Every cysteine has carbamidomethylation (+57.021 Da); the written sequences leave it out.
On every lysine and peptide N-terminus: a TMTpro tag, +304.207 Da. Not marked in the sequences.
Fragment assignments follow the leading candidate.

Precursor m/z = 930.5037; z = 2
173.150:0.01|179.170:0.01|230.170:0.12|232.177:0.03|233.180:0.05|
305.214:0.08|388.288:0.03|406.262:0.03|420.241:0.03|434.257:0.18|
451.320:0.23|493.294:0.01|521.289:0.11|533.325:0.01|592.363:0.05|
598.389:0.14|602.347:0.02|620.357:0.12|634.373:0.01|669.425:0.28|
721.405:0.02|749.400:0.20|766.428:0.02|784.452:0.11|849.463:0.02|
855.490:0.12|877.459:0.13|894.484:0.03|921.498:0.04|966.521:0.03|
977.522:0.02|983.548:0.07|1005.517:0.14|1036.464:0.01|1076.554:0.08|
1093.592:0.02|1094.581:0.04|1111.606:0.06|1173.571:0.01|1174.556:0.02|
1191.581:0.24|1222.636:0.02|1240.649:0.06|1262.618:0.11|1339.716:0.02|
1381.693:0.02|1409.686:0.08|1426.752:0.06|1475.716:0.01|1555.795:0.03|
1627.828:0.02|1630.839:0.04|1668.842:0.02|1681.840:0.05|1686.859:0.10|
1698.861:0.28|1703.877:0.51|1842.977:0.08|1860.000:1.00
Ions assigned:
| m/z | ion |
|---|---|
| 451.320 | y1 |
| 598.389 | y2 |
| 669.425 | y3 |
| 784.452 | y4 |
| 855.490 | y5 |
| 983.548 | y6 |
| 1111.606 | y7 |
| 1240.649 | y8 |
| 1339.716 | y9 |
| 1426.752 | y10 |
| 434.257 | b1 |
| 521.289 | b2 |
| 620.357 | b3 |
| 749.400 | b4 |
| 877.459 | b5 |
| 1005.517 | b6 |
| 1076.554 | b7 |
| 1191.581 | b8 |
| 1262.618 | b9 |
| 1409.686 | b10 |
| 966.521 | y6-NH3 |
| 1093.592 | y7-H2O |
| 1094.581 | y7-NH3 |
| 1222.636 | y8-H2O |
| 602.347 | b3-H2O |
| 1173.571 | b8-H2O |
| 1174.556 | b8-NH3 |
| 406.262 | a1 |
| 493.294 | a2 |
| 592.363 | a3 |
| 721.405 | a4 |
| 849.463 | a5 |
| 977.522 | a6 |
| 1381.693 | a10 |
| 921.498 | parent-H2O++ |
| 1860.000 | parent |
| 305.214 | intact tag |
Best candidate: ESVEQQADAFK
Confidence: 99%
Formula: C69[13C]14H132N16[15N]4O27
Calculated mass: 1858.9922 Da
Error: +0.4 ppm
Share of listed intensity explained: 73%
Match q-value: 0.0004
From protein: Dynamin-like GTPase OPA1, mitochondrial (OPA1, A0A9F5N2A1)

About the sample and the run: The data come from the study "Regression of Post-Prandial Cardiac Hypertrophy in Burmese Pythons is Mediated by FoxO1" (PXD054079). Source species: Python bivittatus. The sample: material: heart ventricle tissue; mixed: pooled feeding timepoints (TMT multiplex). For digestion, trypsin was used. MS instrument: Q Exactive HF-X. The software merged each recognised isotope cluster into one peak at charge 1.